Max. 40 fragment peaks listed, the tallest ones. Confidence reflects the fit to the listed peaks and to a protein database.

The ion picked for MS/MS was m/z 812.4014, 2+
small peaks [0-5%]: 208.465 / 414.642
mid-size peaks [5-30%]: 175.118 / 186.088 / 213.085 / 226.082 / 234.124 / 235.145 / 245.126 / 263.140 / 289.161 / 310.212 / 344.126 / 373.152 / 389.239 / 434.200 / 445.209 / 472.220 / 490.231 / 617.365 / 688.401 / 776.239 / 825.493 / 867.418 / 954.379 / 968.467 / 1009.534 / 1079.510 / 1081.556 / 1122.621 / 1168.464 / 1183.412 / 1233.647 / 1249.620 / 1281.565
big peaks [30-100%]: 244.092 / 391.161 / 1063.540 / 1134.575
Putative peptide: ENFVAPYDATVIER - 0.99
Theoretical neutral mass: 1622.7940 Da; Mass error: -3.6 ppm; Explained intensity: 64%; Backbone bonds with an ion: 7 of 13; Taxon: Aquifex aeolicus
Ions assigned: 1063.540 -> y9; 1134.575 -> y10; 244.092 -> b2; 391.161 -> b3; 1233.647 -> y11; 373.152 -> b3-H2O; 175.118 -> y1; 688.401 -> y6; 226.082 -> b2-H2O; 490.231 -> b4; 472.220 -> b4-H2O; 617.365 -> y5

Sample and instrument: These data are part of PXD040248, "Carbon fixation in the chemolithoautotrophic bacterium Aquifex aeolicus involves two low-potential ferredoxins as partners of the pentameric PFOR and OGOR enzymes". In terms of species, the sample is from Aquifex aeolicus. Sample conditions: strain: VF5; material: cells; medium: SME mineral medium with thiosulfate under H2/CO2; time: late exponential phase; extract: total protein extract (5% SDS), S-Trap digestion. Digested with trypsin. Recorded with HCD fragmentation (instrument: Q Exactive).